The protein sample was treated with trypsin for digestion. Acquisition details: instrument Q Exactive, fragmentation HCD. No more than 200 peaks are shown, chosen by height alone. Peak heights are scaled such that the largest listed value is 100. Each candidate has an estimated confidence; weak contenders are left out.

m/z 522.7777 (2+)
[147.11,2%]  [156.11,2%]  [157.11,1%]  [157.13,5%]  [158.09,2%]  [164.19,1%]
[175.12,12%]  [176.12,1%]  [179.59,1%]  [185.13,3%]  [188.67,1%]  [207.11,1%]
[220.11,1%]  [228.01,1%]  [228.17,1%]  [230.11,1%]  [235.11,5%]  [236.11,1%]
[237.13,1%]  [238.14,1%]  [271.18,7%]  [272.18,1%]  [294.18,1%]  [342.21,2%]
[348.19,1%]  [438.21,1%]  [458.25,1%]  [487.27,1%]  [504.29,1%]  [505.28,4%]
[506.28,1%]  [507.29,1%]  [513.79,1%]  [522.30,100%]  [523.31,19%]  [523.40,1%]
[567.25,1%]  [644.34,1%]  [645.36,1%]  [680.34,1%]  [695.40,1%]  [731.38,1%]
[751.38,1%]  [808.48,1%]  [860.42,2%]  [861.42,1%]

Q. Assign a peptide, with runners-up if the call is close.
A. ALESHAAAFK (prob. 99%)

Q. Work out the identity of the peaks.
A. 147.11 (y1); 294.18 (y2); 507.29 (y5); 644.34 (y6); 731.38 (y7); 860.42 (y8); 487.27 (y9++); 185.13 (b2); 680.34 (b7); 751.38 (b8); 348.19 (y3-NH3); 157.13 (a2); 861.42 (y8 isotope)

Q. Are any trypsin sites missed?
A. No site was missed.

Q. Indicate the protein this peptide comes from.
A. Mannosyl-oligosaccharide glucosidase (Mogs, O88941), residues 357 to 366.

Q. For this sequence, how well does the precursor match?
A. m/z (calc) = 522.7773; error = +0.8 ppm.

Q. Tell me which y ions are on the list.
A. y1, y2, y5, y6, y7, y8 and y9.